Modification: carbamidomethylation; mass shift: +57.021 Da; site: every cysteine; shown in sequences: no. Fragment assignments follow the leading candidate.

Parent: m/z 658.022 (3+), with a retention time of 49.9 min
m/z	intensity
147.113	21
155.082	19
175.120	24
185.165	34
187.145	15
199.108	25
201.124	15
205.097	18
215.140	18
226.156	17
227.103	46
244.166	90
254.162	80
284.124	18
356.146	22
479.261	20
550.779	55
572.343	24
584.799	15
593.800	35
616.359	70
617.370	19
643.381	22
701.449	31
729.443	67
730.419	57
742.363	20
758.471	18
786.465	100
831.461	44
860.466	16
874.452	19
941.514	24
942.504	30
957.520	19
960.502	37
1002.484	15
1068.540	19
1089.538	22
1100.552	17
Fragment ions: y1 = 147.113 | int GP = 155.082 | int PE-CO = 199.108 | y2-H2O = 226.156 | int PE = 227.103 | y2 = 244.166 | b2 = 254.162 | int GPE = 284.124 | int PEE = 356.146 | y6 = 572.343 | y12-H2O++ = 584.799 | y12++ = 593.800 | b6 = 616.359 | y7 = 643.381 | a7 = 701.449 | b7 = 729.443 | y8 = 730.419 | a8 = 758.471 | b8 = 786.465 | y9 = 831.461 | y10 = 960.502 | y11 = 1089.538
Top candidate: PRPPPALGPEETSASAGLPK [99%]
Molecular formula: C87H142N24O28 | Theoretical neutral mass: 1971.0425 Da | Explained intensity: 69% | Bonds covered: 12 of 19 | Species: Homo sapiens | Precursor neutral mass: 1971.044 Da | Order not shown by the fragments: P1-R2, P3-A6, S15-L18

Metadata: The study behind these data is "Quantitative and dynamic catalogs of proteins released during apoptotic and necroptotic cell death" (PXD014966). The sample was prepared from Homo sapiens. Experimental condition: treatment: vehicle (DMSO); time: 7 h; method: label-free. The protease here was trypsin. Ion dissociation was performed by HCD.